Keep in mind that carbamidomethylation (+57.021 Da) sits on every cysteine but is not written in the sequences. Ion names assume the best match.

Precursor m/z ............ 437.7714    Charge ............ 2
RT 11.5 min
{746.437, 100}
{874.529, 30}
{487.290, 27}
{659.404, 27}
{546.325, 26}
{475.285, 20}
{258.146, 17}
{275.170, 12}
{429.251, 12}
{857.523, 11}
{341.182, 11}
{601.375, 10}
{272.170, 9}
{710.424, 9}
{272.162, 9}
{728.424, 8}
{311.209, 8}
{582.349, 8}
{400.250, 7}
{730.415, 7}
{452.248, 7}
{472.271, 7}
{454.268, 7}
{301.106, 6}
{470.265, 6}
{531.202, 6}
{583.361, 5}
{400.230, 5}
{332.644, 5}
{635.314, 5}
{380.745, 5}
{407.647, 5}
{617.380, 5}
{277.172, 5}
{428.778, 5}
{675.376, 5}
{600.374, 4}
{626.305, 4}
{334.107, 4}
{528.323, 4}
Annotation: {"746.437": "y7", "874.529": "precursor", "487.290": "b5", "659.404": "y6", "546.325": "y5", "475.285": "y4", "258.146": "y2-NH3", "275.170": "y2", "429.251": "precursor-NH3²⁺", "710.424": "b7-H2O", "728.424": "b7", "311.209": "b3-H2O", "582.349": "b6-H2O", "400.250": "b4", "470.265": "b5-NH3", "600.374": "b6"}
Proposed peptide: KSIASIQK - 99%
Error: -0.1 ppm
Cleavages seen: 7 of 7
From protein: Amino acid permease (CCNA_01242, A0A0H3C7N3)
Taxon: Caulobacter vibrioides

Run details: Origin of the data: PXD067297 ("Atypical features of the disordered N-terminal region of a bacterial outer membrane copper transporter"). Taxon: Caulobacter vibrioides NA1000. The sample: strain: NA1000; medium: PYE. Proteins were proteolysed with trypsin. Instrument used: timsTOF Pro.